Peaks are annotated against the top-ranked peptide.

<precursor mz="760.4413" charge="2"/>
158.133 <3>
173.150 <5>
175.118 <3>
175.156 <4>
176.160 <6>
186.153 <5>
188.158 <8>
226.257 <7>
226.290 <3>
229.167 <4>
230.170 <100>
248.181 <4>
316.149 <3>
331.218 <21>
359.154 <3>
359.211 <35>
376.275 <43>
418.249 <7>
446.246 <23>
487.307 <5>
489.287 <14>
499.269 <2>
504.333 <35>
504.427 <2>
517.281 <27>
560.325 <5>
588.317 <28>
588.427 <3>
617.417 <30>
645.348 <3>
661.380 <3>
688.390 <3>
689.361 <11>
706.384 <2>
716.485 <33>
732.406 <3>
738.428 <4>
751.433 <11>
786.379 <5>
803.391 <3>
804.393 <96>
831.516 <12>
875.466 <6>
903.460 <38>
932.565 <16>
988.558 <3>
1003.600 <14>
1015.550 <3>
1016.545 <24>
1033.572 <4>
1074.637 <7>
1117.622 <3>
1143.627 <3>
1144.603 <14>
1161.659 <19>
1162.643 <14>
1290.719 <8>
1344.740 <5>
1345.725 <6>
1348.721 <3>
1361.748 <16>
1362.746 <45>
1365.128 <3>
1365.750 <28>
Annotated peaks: 376.275 [y1]; 504.333 [y2]; 617.417 [y3]; 716.485 [y4]; 831.516 [y5]; 932.565 [y6]; 1003.600 [y7]; 1074.637 [y8]; 1161.659 [y9]; 359.211 [b1]; 446.246 [b2]; 517.281 [b3]; 588.317 [b4]; 689.361 [b5]; 804.393 [b6]; 903.460 [b7]; 1016.545 [b8]; 1144.603 [b9]; 487.307 [y2-NH3]; 499.269 [b3-H2O]; 786.379 [b6-H2O]; 331.218 [a1]; 418.249 [a2]; 489.287 [a3]; 560.325 [a4]; 875.466 [a7]; 751.433 [prec-H2O²⁺]; 316.149 [internal TDV]; 359.154 [internal AATD]; 230.170 [tag ion]
ID: [TMT6plex]-ESAATDVLQK[TMT6plex]
Estimated confidence: secure, 99%
Next best: none found
PTMs: a TMT 6/10/11-plex tag on the N-terminus and a TMT 6/10/11-plex tag on K10
Molecular formula: C60[13C]8H116N14[15N]2O22
Error: +1.4 ppm
Matched intensity: 76%
Species: Homo sapiens
Residues whose order the peaks leave open: none

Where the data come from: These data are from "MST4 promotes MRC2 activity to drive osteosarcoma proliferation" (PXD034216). Sampled organism(s): Homo sapiens. Sample details: strain: SaOS-2; material: osteosarcoma cells; tmt mix: MST4 overexpression and empty vector control, three replicates each. Proteolysis was carried out with trypsin. The spectra come from Orbitrap Fusion, and fragmentation was by HCD.